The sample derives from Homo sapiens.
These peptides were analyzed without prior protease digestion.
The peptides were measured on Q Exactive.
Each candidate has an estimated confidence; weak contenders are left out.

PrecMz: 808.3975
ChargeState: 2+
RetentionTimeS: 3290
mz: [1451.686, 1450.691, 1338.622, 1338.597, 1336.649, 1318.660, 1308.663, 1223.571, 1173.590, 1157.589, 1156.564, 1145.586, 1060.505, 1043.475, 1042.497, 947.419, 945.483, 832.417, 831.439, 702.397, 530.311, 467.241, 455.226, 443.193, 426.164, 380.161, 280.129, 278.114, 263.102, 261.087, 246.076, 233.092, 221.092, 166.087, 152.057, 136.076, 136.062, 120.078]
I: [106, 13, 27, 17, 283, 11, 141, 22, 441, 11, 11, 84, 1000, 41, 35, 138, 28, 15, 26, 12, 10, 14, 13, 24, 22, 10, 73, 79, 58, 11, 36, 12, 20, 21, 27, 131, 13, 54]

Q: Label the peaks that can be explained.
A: 166.087: y1, 280.129: y2, 443.193: y3, 530.311: b4, 702.397: b6, 831.439: b7, 945.483: b8, 1060.505: b9, 1173.590: b10, 1336.649: b11, 1450.691: b12, 263.102: y2-NH3, 426.164: y3-NH3, 1042.497: b9-H2O, 1043.475: b9-NH3, 1156.564: b10-NH3, 1318.660: b11-H2O, 1308.663: a11, 278.114: internal-YN, 120.078: imm F, 136.076: imm Y

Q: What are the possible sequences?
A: LPYRATENDIYNF
Confidence: secure, 99%